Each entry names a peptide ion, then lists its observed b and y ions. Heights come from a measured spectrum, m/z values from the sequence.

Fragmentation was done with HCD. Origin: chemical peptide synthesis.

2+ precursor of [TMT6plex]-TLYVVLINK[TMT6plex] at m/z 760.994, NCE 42
331.218 84 b1
376.276 35 y1
444.302 79 b2
490.319 51 y2
603.403 33 y3
607.365 100 b3
706.434 74 b4
716.487 30 y4
805.502 51 b5
815.555 21 y5
914.624 8 y6
918.586 24 b6
1031.670 3 b7
1077.687 5 y7
1190.771 2 y8

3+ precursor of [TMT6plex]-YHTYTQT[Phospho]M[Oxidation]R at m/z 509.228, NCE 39
175.119 28 y1
265.650 81 b2^2+
316.174 66 b3^2+
322.154 13 y2
393.234 87 b1
397.705 10 b4^2+
448.229 8 b5^2+
512.258 4 b6^2+
530.292 100 b2
631.227 2 y4
631.340 27 b3
732.275 5 y5
794.403 4 b4
895.451 2 b5

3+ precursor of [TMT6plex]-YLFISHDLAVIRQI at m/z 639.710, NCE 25
495.784 14 b6^2+
529.346 14 y4
532.814 29 y9^2+
553.298 100 b7^2+
609.840 57 b8^2+
628.414 43 y5
645.358 43 b9^2+
653.386 14 b3
699.451 43 y6
812.535 29 y7
853.502 29 b5
927.562 29 y8

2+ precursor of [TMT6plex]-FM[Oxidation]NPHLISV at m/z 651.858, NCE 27
205.118 3 y2
318.202 1 y3
431.286 1 y4
436.718 70 b5^2+
493.260 100 b6^2+
549.802 82 b7^2+
593.318 24 b8^2+
638.317 6 b3
665.398 2 y6
872.429 4 b5
985.513 1 b6

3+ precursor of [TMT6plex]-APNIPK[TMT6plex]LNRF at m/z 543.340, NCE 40
166.086 5 y1
301.207 98 b1
322.187 5 y2
398.260 5 b2
436.230 5 y3
453.790 2 y5^2+
502.316 27 y6^2+
512.303 92 b3
540.352 29 b6^2+
549.314 6 y4
558.858 7 y7^2+
596.895 9 b7^2+
615.880 5 y8^2+
625.387 24 b4
653.916 15 b8^2+
664.406 100 y9^2+
906.572 2 y5
1003.625 26 y6
1230.752 3 y8
1327.805 3 y9

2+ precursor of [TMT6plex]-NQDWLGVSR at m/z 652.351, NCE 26
175.119 19 y1
262.151 3 y2
344.213 8 b1
418.241 6 y4
531.325 3 y5
587.299 100 b3
717.404 97 y6
773.378 11 b4
832.431 6 y7
886.462 16 b5
943.484 18 b6
960.490 7 y8
1042.552 16 b7
1129.584 14 b8

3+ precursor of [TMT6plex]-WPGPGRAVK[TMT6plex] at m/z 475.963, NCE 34
238.176 2 y2^2+
351.745 2 y4^2+
376.276 28 y1
416.250 47 b1
428.782 3 y6^2+
440.753 24 b6^2+
457.293 4 y7^2+
475.344 13 y2
505.819 100 y8^2+
525.806 4 b8^2+
546.381 17 y3
570.324 17 b3
724.398 2 b5
1010.631 2 y8

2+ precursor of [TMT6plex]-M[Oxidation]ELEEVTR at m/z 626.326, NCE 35
175.119 100 y1
276.167 10 y2
375.235 53 y3
377.206 7 b1
504.278 46 y4
506.248 13 b2
619.332 36 b3
633.320 10 y5
746.404 24 y6
748.375 14 b4
875.447 36 y7
877.417 28 b5
976.486 7 b6
1077.534 6 b7

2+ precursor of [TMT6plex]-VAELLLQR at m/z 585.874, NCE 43
175.119 76 y1
303.178 11 y2
329.239 32 b1
400.276 18 b2
416.262 8 y3
529.318 76 b3
642.402 100 b4
755.486 55 b5
771.472 7 y6
842.509 27 y7
868.570 10 b6

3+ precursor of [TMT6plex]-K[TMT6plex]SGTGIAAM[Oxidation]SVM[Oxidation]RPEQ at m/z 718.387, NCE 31
147.076 7 y1
276.119 1 y2
294.218 6 b1^2+
337.734 3 b2^2+
366.244 5 b3^2+
373.172 20 y3
416.768 16 b4^2+
431.708 2 y7^2+
445.279 32 b5^2+
501.821 83 b6^2+
505.226 4 y8^2+
529.273 11 y4
537.340 100 b7^2+
540.744 3 y9^2+
572.858 83 b8^2+
576.263 2 y10^2+
587.428 3 b1
646.376 33 b9^2+
676.308 9 y5
689.892 20 b10^2+
739.426 13 b11^2+
775.377 7 y6
812.944 5 b12^2+
832.529 1 b4
862.409 15 y7
889.551 3 b5
890.994 2 b13^2+
1002.635 6 b6
1004.042 4 b15^2+
1009.444 6 y8
1073.672 5 b7
1080.481 7 y9
1144.709 3 b8
1151.518 5 y10

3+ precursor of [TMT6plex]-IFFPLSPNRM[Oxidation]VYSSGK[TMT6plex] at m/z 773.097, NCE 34
343.254 41 b1
376.276 12 y1
433.297 6 y2
490.323 24 b2
520.329 6 y3
607.361 12 y4
637.391 29 b3
651.382 6 b9^2+
770.425 12 y5
774.434 100 b11^2+
840.951 12 y13^2+
934.560 6 b6